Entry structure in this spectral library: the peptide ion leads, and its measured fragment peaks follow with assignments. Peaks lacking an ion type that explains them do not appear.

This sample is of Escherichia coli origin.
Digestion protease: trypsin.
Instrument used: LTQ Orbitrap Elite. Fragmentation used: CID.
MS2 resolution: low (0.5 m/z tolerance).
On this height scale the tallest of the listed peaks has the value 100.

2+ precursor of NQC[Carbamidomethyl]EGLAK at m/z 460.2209
147.1 18 y1
200.1 6 y2-H2O
215.1 13 a2
218.0 23 y2
226.1 35 b2-NH3
243.0 60 b2
313.1 11 y3-H2O
331.1 8 y3
388.2 22 y4
389.2 5 y4 isotope
403.0 21 b3
451.0 13 prec-H2O++
517.2 27 y5
518.2 5 y5 isotope
677.3 100 y6
678.2 30 y6 isotope
685.2 5 b6-NH3
Confidence: 99%

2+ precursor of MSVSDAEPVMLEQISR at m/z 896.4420
375.2 7 y3
485.3 6 y4-H2O
502.1 9 b5-H2O
702.1 18 b7-H2O
720.2 22 b7
721.1 7 b7 isotope
745.3 21 y6
746.3 9 y6 isotope
876.5 23 y7
877.4 13 y7 isotope
887.8 39 prec-H2O++
975.5 7 y8
1072.5 100 y9
1073.5 66 y9 isotope
1201.7 25 y10
1202.6 12 y10 isotope
1272.6 11 y11
Confidence: 99%

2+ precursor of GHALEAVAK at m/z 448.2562
128.9 30 y1-H2O
147.1 37 y1
194.9 100 b2
248.0 52 b3-H2O
266.0 33 b3
438.9 46 prec-H2O++
517.1 12 y5
630.2 22 y6
678.2 16 b7
679.2 7 b7 isotope
701.2 61 y7
702.3 22 y7 isotope
749.2 7 b8
Confidence: 99%

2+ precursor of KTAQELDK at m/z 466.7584
146.9 35 y1
212.0 7 b2-H2O
230.0 14 b2
262.0 24 y2
375.1 14 y3
458.0 100 prec-H2O++
504.1 9 y4
558.3 8 b5
671.3 10 b6
703.3 40 y6
704.4 17 y6 isotope
768.3 8 b7-H2O
786.3 36 b7
804.3 71 y7
805.3 27 y7 isotope
Confidence: 99%

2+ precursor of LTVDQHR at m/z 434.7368
174.9 27 y1
187.0 52 a2
197.0 27 b2-H2O
215.0 65 b2
296.0 19 b3-H2O
312.0 17 y2
327.6 18 y5++
425.6 48 prec-H2O++
440.1 14 y3
539.1 8 b5-H2O
555.1 45 y4
556.2 7 y4 isotope
654.2 100 y5
655.2 30 y5 isotope
755.2 12 y6
Confidence: 99%